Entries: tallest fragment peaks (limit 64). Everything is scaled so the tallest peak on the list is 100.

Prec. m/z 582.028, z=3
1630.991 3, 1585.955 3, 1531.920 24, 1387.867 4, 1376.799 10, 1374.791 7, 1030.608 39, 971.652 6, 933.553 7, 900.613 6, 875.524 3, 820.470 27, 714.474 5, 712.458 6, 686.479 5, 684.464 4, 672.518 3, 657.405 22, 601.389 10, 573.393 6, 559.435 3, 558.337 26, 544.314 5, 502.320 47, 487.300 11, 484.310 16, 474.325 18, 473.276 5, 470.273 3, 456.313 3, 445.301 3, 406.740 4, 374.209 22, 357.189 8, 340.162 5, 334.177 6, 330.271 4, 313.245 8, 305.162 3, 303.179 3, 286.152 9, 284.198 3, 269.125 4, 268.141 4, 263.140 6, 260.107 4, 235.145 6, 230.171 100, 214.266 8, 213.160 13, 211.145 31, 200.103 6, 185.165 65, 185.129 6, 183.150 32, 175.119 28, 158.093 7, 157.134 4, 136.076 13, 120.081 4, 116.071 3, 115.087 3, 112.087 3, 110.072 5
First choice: IVGSK(+229.16)PLYVALAQR, high, 99%
Modified residues: a TMT 6/10/11-plex tag on K5 | Calculated monoisotopic mass: 1743.0610 Da | Share of listed intensity explained: 82% | Backbone bonds with an ion: 11 of 13 | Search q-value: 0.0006 | Organism: Homo sapiens | Order taken from the database: G3-S4, L11-A12
Annotation: 175.119: y1; 303.179: y2; 487.300: y4; 558.337: y5; 657.405: y6; 820.470: y7; 933.553: y8; 1030.608: y9; 1387.867: y10; 1531.920: y12; 1630.991: y13; 213.160: b2; 714.474: b5; 158.093: y1-NH3; 286.152: y2-NH3; 357.189: y3-NH3; 470.273: y4-NH3; 185.165: a2; 686.479: a5; 157.134: internal AL-CO; 183.150: internal PL-CO; 185.129: internal AL; 200.103: internal AQ; 211.145: internal PL; 235.145: internal YV-CO; 263.140: internal YV; 284.198: internal VAL; 334.177: internal YVA; 374.209: internal PLY; 445.301: internal SK(+229.16); 473.276: internal PLYV; 484.310: internal GSK(+229.16)-H2O; 502.320: internal GSK(+229.16); 544.314: internal PLYVA; 601.389: internal VGSK(+229.16); 112.087: imm R-NH3; 136.076: imm Y; 230.171: tag ion

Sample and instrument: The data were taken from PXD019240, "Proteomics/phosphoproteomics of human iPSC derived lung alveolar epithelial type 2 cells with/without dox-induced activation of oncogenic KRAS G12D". The sample was obtained from Homo sapiens. Conditions of this sample: strain: iPSC line with NKX2-1 GFP and SFTPC tdTomato reporters; material: iPSC-derived alveolar epithelial type 2 cells; genotype: doxycycline-inducible KRAS G12D in AAVS1; extract: whole proteome; tmt mix: doxycycline vs vehicle. For digestion, trypsin was used. Instrument = Q Exactive HF-X. Peaks come from MaxQuant's processed lists, in which most multiply charged fragments are given as 1+.